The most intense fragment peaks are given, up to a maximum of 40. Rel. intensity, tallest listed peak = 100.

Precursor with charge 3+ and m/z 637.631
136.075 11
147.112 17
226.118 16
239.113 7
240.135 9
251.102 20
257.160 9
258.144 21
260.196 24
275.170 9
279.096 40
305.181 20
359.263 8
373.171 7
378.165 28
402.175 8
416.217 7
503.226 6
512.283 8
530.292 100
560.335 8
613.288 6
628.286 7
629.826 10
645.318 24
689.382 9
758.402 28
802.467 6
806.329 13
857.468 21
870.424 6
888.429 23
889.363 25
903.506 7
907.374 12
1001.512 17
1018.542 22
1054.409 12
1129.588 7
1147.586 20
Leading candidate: YTHTSTDTM[Oxidation]VIDPQSAK
How sure: very high
Chemical formula: C80H127N21O31S
Calculated mass: 1909.8728 Da
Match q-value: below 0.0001
Organism: Mytilus edulis
Peak identities: 147.112: y1, 305.181: y3, 530.292: y5, 645.318: y6, 758.402: y7, 857.468: y8, 402.175: b3, 503.226: b4, 806.329: b7, 907.374: b8, 1054.409: b9, 416.217: y4-17, 512.283: y5-18, 628.286: y6-17, 889.363: b8-18, 226.118: internal PQ, 239.113: internal TH, 136.075: imm(Y)
Further peaks fit a co-eluting peptide: KEDTLETAIQK (2+), giving 258.144: b2, 275.170: y2, 373.171: b3, 560.335: y5, 689.382: y6, 802.467: y7, 888.429: b8, 903.506: y8, 1001.512: b9, 1018.542: y9, 1147.586: y10

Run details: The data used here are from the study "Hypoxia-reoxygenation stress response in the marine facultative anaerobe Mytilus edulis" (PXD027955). organism=Mytilus edulis. The proteins had been digested by trypsin. Spectra from Q Exactive.